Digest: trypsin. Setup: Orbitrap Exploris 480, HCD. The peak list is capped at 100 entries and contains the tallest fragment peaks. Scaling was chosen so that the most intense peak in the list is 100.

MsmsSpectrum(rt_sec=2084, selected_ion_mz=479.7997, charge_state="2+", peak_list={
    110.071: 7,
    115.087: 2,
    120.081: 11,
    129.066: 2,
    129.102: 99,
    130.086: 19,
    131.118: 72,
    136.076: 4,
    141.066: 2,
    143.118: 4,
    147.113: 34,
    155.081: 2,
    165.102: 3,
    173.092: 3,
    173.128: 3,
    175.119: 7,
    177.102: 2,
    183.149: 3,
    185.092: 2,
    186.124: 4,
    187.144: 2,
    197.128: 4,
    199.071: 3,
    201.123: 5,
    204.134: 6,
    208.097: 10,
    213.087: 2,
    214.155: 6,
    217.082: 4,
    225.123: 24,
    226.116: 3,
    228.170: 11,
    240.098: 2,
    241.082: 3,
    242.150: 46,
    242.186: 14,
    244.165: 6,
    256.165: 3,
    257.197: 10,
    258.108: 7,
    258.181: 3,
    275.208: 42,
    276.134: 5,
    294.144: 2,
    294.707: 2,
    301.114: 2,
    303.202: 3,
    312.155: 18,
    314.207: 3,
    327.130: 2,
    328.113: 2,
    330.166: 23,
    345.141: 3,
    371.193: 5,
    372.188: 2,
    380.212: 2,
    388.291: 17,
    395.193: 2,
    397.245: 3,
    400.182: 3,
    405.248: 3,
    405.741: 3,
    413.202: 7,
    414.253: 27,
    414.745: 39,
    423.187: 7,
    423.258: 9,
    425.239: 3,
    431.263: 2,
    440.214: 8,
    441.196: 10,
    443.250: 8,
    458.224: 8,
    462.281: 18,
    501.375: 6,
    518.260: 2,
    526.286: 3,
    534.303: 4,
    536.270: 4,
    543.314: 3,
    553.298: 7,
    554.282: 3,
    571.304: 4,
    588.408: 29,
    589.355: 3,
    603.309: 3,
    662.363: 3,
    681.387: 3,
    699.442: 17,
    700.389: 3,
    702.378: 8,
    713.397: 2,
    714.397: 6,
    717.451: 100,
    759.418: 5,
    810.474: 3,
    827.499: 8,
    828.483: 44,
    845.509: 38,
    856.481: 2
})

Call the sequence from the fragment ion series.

Precursor m/z 479.7997 at 2+ works out to 957.585 Da neutral mass.

In the y series, reading runs from the C-terminus and begins at water plus a proton (19.018):
y1 147.113: +128.095 = K
y2 275.208: +128.095 = K
y3 388.291: +113.083 = L/I
y4 501.375: +113.084 = L/I
y5 588.408: +87.033 = S
y6 717.451: +129.043 = E
y7 845.509: +128.058 = Q
From the last y ion up to MH+: 113.08 = L/I

With a proton (1.007) as the starting point, the b ladder from the N-terminus reads:
b2 242.150: +241.143 = a gap that could be L/I + Q
b3 371.193: +129.043 = E
b4 458.224: +87.031 = S
b5 571.304: +113.080 = L/I
From the final b ion to the whole peptide (MH+ minus water): 369.28 = an unresolved gap

The peptide that matches is LQESLIKK, with a calculated mass of 957.586 Da. These steps cannot tell L from I.

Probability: 0.99
Peak identities: 129.102 y1-H2O | 130.086 y1-NH3 | 147.113 y1 | 173.128 int. SL-CO | 199.071 int. ES-H2O | 201.123 int. SL | 214.155 a2 | 217.082 int. ES | 225.123 b2-NH3 | 240.098 int. QE-H2O | 242.150 b2 | 242.186 int. IK | 257.197 y2-H2O | 258.108 int. QE | 258.181 y2-NH3 | 275.208 y2 | 294.707 y5 2+ | 312.155 int. ESL-H2O | 314.207 int. SLI | 327.130 int. QES-H2O | 330.166 int. ESL | 345.141 int. QES | 371.193 b3 | 388.291 y3 | 414.253 y7-H2O 2+ | 414.745 y7-NH3 2+ | 423.258 y7 2+ | 440.214 b4-H2O | 441.196 b4-NH3 | 443.250 int. ESLI | 458.224 b4 | 501.375 y4 | 543.314 a5 | 553.298 b5-H2O | 554.282 b5-NH3 | 571.304 b5 | 588.408 y5 | 699.442 y6-H2O | 717.451 y6 | 827.499 y7-H2O | 828.483 y7-NH3 | 845.509 y7